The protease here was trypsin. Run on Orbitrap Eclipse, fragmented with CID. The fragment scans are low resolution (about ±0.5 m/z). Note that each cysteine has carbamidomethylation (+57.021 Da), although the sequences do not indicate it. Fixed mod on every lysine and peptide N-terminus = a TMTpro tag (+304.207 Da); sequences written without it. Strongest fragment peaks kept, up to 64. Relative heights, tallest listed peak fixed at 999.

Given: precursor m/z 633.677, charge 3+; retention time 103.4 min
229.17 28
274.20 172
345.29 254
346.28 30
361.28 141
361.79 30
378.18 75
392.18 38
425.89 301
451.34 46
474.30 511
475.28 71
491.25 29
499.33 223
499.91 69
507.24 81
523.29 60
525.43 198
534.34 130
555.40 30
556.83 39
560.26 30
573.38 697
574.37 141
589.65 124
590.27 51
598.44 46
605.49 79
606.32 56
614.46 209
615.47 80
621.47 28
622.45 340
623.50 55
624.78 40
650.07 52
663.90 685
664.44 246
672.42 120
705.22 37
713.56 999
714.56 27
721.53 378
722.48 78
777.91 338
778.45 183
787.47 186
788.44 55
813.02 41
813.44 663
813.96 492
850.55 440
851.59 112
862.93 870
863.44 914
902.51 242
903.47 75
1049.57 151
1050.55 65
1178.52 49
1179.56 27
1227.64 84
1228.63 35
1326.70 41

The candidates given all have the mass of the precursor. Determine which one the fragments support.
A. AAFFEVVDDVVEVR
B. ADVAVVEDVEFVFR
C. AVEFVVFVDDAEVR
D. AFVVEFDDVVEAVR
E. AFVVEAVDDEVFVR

Option: D; peptide: AFVVEFDDVVEAVR. Count of matched b and y ions: 1 for A, 3 for B, 8 for C, 18 for D and 9 for E.

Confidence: 0.99
Assignments: {"y2 +VR": 274.20, "y3 +A": 345.29, "y4 +E": 474.30, "y5 +V": 573.38, "y6 +V": 672.42, "y7 +D": 787.47, "y8 +D": 902.51, "y9 +F": 1049.57, "y9++": 525.43, "y10 +E": 1178.52, "y10++": 589.65, "b2 +AF": 523.29, "b3 +V": 622.45, "b4 +V": 721.53, "b4++": 361.28, "b5 +E": 850.55, "b5++": 425.89, "b6++ +F": 499.33, "b7++ +D": 556.83, "b8 +D": 1227.64, "b8++": 614.46, "b9 +V": 1326.70, "b9++": 663.90, "b10++ +V": 713.56, "b11++ +E": 777.91, "b12++ +A": 813.44, "b13++ +V": 863.44, "y5-H2O": 555.40, "y4 isotope": 475.28, "y5 isotope": 574.37, "b3 isotope": 623.50, "b4 isotope": 722.48, "y7 isotope": 788.44, "b5 isotope": 851.59, "y8 isotope": 903.47, "y9 isotope": 1050.55, "y10 isotope": 1179.56, "b8 isotope": 1228.63}